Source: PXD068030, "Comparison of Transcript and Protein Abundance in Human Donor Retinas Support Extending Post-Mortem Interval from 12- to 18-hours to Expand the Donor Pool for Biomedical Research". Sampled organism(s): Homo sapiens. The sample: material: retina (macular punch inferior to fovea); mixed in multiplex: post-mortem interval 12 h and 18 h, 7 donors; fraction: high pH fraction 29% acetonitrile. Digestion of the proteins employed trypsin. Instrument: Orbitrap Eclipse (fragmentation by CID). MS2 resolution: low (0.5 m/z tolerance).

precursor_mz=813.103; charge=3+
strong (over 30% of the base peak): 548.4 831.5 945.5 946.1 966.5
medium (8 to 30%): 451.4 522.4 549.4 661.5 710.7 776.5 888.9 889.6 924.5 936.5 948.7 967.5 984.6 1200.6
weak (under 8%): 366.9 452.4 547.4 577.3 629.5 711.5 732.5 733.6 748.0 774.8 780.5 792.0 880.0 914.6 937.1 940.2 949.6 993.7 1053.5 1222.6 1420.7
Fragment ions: 451.4 y1 +K(+304.21) | 548.4 y2 +P | 661.5 y3 +L | 776.5 y4 +D | 889.6 y5 +L | 780.5 b4 | 966.5 b6 +SV | 1053.5 b7 +S | 1200.6 b8 +F | 629.5 b9 2+ +G | 1420.7 b10 +Y | 710.7 b10 2+ | 774.8 b11 2+ +Q | 831.5 b12 2+ +L | 888.9 b13 2+ +D | 945.5 b14 2+ +L | 547.4 b2-NH3 | 936.5 b14-H2O 2+ | 452.4 y1 isotope | 549.4 y2 isotope | 967.5 b6 isotope
Proposed peptide: (+304.21)-MQDTSVSFGYQLDLPK(+304.21)
Probability correct: 99%
Alternatives: nothing close
PTMs: a TMTpro tag on the N-terminus and a TMTpro tag on K16
Molecular formula: C97[13C]14H175N21[15N]4O33S
Intensity explained: 72%
Source protein: Mitochondrial import receptor subunit TOM40 homolog (TOMM40, O96008)
Species: Homo sapiens